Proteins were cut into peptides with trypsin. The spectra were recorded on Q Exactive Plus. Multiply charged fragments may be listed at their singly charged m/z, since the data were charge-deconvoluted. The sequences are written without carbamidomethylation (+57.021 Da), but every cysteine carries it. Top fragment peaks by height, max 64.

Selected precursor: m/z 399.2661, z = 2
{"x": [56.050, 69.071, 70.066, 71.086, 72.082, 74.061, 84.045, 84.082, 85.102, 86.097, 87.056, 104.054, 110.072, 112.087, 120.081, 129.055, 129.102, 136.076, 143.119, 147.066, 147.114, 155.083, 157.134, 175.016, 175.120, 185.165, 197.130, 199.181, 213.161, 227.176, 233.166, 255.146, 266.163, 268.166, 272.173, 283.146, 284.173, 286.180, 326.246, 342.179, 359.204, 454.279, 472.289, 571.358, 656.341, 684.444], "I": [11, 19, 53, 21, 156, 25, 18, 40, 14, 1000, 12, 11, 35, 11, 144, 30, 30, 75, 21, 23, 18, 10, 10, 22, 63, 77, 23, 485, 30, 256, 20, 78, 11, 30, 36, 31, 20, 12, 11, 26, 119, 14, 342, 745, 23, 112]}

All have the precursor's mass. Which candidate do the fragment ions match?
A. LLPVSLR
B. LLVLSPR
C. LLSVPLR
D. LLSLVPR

Chosen: B (LLVLSPR).

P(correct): 0.99
Ion assignments:
86.097 Imm-L/I
571.358 y5+
199.181 a2+
472.289 y4+
227.176 b2+
72.082 Imm-V
359.204 y3+
684.444 y6+
255.146 y2-NH3+
185.165 internal LV-CO
175.120 y1+
70.066 Imm-P
272.173 y2+
213.161 internal LV
342.179 y3-NH3+
454.279 y4-H2O+
286.180 y5++
326.246 b3+
112.087 Imm-R-NH3